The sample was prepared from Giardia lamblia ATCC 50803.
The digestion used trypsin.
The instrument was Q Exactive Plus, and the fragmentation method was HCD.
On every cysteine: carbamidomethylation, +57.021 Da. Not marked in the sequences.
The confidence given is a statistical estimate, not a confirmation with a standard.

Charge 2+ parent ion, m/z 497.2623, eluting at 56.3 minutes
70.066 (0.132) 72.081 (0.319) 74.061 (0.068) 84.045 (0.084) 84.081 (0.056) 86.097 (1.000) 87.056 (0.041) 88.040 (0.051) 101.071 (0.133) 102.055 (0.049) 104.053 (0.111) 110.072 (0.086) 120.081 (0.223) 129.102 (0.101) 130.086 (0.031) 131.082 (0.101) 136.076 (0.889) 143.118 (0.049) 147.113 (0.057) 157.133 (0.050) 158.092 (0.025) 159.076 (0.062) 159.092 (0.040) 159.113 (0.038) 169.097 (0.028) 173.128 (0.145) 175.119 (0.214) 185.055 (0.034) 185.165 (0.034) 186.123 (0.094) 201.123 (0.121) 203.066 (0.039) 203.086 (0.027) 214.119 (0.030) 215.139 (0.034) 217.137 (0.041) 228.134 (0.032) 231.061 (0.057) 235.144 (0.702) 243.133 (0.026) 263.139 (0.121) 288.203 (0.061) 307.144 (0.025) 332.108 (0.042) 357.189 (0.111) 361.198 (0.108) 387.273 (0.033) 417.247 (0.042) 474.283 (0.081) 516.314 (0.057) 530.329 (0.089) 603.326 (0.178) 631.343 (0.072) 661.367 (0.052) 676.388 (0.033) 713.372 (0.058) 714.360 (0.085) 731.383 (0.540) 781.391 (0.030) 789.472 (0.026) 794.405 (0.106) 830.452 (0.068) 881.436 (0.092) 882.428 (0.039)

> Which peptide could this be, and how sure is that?
YVQELWR
Confidence: confident

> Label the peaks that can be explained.
  175.119 y_1
  361.198 y_2
  474.283 y_3
  603.326 y_4
  731.383 y_5
  830.452 y_6
  263.139 b_2
  158.092 y_1-NH3
  713.372 y_5-H2O
  714.360 y_5-NH3
  357.189 y_5-H2O++
  235.144 a_2
  215.139 EL-CO internal
  228.134 VQ internal
  243.133 EL internal
  72.081 imm. V
  84.045 imm. E-H2O
  86.097 imm. L/I
  101.071 imm. Q
  102.055 imm. E
  136.076 imm. Y
  159.092 imm. W

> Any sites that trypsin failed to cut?
Zero.

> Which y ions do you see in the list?
y1, y2, y3, y4, y5 and y6.